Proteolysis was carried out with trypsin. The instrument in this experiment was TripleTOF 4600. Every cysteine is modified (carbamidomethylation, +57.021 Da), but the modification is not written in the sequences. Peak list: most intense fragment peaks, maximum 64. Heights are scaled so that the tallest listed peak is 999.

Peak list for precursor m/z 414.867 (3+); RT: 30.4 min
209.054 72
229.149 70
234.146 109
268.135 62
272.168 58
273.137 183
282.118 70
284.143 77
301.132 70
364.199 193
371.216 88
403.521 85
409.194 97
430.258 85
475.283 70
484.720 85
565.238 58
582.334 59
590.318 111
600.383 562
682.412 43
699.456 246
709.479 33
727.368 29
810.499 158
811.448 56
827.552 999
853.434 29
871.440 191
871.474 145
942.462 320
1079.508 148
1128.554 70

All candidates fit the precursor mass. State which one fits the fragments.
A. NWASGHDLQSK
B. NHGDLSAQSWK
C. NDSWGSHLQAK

NWASGHDLQSK, option A.

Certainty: 99%
Matched peaks:
y2 234.146
a2 273.137
b2 301.132
precursor-17^3 409.194
y4 475.283
y5 590.318
y6 727.368
y8 871.440
y9 942.462
y10 1128.554